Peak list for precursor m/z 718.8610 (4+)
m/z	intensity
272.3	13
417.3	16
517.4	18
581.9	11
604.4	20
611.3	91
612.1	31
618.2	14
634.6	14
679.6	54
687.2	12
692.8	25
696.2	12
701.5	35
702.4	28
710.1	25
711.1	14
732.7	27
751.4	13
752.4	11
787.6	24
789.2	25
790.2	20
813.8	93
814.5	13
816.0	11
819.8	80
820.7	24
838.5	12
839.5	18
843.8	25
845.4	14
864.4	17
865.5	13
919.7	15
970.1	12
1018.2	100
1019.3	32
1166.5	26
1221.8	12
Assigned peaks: y11^2 581.9; y14^2 +ADD 732.7; y15^2 +L 789.2; y16^2 +I 845.4; y19^2 +PTF 1018.2; y23^3 819.8; b4 417.3; b6 +PP 611.3; b8 +VQ 838.5
Proposed peptides: {"VDMAPPVQPTFILADDTGALDDDKVTK": "90%"}
Modifications: none; Chemical formula: C126H202N30O44S; Share of listed intensity explained: 35%; Cleavages seen: 7 of 26

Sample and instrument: The study covers Bathymodiolus thermophilus and Bathymodiolus azoricus. The sample: material: gill tissue. Enzyme used for proteolysis: trypsin. The fragment scans are low resolution (about ±0.5 m/z).